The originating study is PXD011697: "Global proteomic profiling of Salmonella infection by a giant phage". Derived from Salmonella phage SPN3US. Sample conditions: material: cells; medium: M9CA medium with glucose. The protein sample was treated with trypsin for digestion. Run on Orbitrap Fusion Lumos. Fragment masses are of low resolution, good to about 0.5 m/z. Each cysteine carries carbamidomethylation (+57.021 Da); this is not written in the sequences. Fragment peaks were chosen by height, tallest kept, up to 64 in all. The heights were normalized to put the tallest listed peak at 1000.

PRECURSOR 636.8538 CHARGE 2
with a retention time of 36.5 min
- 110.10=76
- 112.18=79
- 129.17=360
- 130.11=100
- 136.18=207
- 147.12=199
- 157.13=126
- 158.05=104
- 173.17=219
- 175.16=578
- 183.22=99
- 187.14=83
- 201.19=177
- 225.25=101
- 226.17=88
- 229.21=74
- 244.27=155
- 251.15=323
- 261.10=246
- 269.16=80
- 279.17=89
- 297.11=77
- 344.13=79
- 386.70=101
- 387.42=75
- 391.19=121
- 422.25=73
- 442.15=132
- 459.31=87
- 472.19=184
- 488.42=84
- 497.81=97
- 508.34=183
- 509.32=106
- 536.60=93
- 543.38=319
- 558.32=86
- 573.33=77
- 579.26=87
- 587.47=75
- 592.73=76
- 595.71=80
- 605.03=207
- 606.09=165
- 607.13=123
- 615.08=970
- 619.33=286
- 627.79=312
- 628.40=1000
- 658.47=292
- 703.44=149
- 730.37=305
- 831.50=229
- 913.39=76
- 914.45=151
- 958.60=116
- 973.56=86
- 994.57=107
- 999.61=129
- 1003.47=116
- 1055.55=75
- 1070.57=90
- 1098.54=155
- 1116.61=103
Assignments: 129.17 -> a1+; 157.13 -> y1-H2O+; 175.16 -> y1+; 229.21 -> y2-NH3+; 422.25 -> b8++; 472.19 -> b4+; 543.38 -> b5+; 615.08 -> y6+; 627.79 -> parent-H2O++; 658.47 -> b6+; 730.37 -> y7+; 914.45 -> b9+; 1003.47 -> y10+; 1098.54 -> b11+; 1116.61 -> y11+
Sequences that fit:
#1 RITTADNAAIAR (prob. 99%)
PTMs: none; Chemical formula: C52H93N19O18; Mass error: -1.2 ppm; Explained intensity: 37%; Measured neutral mass: 1271.693 Da; Order not shown by the fragments: N7-A8, I10-A11